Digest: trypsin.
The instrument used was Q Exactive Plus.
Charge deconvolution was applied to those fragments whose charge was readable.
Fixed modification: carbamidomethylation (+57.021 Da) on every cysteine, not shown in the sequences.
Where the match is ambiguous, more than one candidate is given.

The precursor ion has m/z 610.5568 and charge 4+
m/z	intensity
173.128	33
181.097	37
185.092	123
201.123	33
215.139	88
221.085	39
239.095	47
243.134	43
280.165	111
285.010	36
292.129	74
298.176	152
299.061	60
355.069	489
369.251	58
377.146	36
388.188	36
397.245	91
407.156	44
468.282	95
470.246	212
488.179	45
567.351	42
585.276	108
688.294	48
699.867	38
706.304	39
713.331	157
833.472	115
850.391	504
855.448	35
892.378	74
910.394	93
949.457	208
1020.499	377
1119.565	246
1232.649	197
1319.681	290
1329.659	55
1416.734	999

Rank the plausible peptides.
#1 ELYQDGFGIPSLVAVHQDHTGR, very high, 99%

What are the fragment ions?
1416.734 [y13]; 850.391 [y7]; 1020.499 [y9]; 1319.681 [y12]; 1119.565 [y10]; 470.246 [y4]; 949.457 [y8]; 1232.649 [y11]; 713.331 [y6]; 298.176 [int. IPS]; 185.092 [int. PS]; 280.165 [int. IPS-H2O]; 585.276 [y5]; 468.282 [int. PSLVA]; 910.394 [b8]; 397.245 [int. PSLV]; 215.139 [a2]; 892.378 [b8-H2O]; 292.129 [int. YQ]; 688.294 [b6-H2O]; 407.156 [int. YQD]; 243.134 [b2]; 567.351 [int. PSLVAV]; 706.304 [b6]; 699.867 [y13-H2O^2+]; 377.146 [int. DGFG]; 388.188 [b3-H2O]; 201.123 [int. SL]; 173.128 [int. SL-CO]

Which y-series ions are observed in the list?
y4, y5, y6, y7, y8, y9, y10, y11, y12 and y13.